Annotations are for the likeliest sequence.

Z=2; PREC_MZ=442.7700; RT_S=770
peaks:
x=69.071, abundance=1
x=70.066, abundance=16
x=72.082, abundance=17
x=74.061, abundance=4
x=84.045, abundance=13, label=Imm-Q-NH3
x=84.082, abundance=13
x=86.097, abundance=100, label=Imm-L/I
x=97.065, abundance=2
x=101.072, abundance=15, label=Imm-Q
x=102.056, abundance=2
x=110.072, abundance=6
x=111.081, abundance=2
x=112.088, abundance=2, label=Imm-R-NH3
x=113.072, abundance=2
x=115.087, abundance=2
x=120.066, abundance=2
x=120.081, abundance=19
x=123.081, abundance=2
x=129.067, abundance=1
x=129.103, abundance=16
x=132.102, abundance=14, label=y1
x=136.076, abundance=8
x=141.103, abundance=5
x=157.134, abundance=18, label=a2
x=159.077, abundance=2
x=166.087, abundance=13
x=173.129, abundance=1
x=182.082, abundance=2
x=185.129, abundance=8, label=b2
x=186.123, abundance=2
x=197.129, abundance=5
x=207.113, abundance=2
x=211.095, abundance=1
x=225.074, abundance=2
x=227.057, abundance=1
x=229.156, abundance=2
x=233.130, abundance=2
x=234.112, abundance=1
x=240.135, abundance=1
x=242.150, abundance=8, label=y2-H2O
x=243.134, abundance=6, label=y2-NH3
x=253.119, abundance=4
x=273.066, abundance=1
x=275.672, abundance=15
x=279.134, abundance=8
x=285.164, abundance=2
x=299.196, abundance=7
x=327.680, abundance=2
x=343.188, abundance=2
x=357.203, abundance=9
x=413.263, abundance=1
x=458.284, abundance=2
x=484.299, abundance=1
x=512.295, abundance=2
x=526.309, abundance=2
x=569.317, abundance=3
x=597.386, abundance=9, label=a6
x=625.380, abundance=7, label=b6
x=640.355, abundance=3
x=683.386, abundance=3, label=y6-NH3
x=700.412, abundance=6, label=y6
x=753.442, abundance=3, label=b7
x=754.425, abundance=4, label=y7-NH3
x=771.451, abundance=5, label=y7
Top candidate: LARNLGQI
ID confidence: 0.45
Alternatives: LAQRGVQL (confidence 0.30); something unlisted (confidence 0.25)
Observed mass: 883.525 Da

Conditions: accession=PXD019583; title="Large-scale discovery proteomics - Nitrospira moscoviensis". Species sampled: Nitrospira moscoviensis. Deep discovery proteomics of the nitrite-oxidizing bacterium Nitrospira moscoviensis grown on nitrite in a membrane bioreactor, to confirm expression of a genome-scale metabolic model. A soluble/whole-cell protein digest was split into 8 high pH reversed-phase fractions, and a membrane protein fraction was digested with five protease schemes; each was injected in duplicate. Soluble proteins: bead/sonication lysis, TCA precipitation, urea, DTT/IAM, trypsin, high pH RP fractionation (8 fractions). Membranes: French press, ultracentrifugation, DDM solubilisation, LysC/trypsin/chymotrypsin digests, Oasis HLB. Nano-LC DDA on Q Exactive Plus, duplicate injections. Sample details: strain: M-1; genome: NZ_CP011801.1; material: cells; medium: NOB mineral salts medium with nitrite; setting: membrane bioreactor, steady state; extract: membrane protein fraction (DDM solubilised). Proteins were digested with chymotrypsin.